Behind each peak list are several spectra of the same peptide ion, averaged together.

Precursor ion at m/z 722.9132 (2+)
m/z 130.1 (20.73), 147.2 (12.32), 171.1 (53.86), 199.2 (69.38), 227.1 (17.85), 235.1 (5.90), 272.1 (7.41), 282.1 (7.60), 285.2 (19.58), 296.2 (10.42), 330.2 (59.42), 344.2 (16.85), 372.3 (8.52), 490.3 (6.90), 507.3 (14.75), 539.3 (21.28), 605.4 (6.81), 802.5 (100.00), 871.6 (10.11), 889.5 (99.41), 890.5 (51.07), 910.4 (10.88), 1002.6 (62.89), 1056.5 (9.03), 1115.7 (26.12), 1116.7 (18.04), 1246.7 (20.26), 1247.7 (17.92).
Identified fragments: a2 = 171.1, b2 = 199.2, b3 = 330.2, y7-H2O²⁺ = 344.2, y5-NH3 = 490.3, y5 = 507.3, b5-NH3 = 539.3, y8 = 802.5, y9 = 889.5, y9 M+1 = 890.5, y10 = 1002.6, y11 = 1115.7, y11 M+1 = 1116.7, y12 = 1246.7, y12 M+1 = 1247.7
First choice: VVMLLSPVVSTSGR
Confidence in the match: strong, 90%
Other possibilities: -
Modifications: none
Elemental formula: C63H113N17O19S
Share of listed intensity explained: 81%
Backbone bonds with an ion: 6 of 13

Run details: Taxon: Zea mays. Fragmentation = HCD. The fragment scans are low resolution (about ±0.5 m/z).